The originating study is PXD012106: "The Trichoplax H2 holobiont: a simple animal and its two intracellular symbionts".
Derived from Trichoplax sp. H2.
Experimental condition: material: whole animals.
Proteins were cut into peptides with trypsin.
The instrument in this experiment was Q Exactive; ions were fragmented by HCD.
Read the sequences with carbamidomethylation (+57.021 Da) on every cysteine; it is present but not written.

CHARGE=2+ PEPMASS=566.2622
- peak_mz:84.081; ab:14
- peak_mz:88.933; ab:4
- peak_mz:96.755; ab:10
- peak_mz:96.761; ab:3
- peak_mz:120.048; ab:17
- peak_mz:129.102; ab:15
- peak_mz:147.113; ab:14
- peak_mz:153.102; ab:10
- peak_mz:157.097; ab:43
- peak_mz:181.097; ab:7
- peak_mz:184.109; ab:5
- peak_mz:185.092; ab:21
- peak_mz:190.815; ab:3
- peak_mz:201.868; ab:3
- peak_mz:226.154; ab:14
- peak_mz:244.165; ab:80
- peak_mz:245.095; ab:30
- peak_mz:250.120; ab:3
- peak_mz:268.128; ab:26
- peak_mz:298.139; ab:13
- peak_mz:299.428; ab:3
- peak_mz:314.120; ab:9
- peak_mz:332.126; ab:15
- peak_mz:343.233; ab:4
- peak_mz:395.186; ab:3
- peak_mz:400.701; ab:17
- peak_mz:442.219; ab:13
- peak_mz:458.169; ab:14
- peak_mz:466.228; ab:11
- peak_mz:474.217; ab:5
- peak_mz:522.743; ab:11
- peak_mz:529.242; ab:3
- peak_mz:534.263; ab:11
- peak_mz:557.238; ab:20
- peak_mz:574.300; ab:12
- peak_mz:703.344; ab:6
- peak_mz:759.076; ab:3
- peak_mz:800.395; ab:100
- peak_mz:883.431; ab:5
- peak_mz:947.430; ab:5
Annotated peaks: y1 +K = 147.113 | y2 +P = 244.165 | y3 +V = 343.233 | y5 +AC = 574.300 | y6 +E = 703.344 | y7 +P = 800.395 | y7^2+ = 400.701 | y8 +M[+15.9949] = 947.430 | y8^2+ = 474.217 | y9^2+ +P = 522.743 | b2 +SP = 185.092 | b3 +M[+15.9949] = 332.126 | y1-H2O = 129.102 | y2-H2O = 226.154 | y8-CH4SO = 883.431 | y8-CH4SO^2+ = 442.219 | b3-CH4SO = 268.128 | b3-H2O = 314.120 | a2 = 157.097 | parent-CH4SO^2+ = 534.263 | internal PM[+15.9949] = 245.095 | internal PEA = 298.139 | internal PEAC = 458.169 | internal PEACV = 557.238 | immonium K-NH3 = 84.081
ID: SPM[+15.9949]PEACVPK 0.99
Mods: oxidation on M3
Elemental formula: C47H78N12O16S2
Intensity explained: 85%
Bond coverage: 8 of 9
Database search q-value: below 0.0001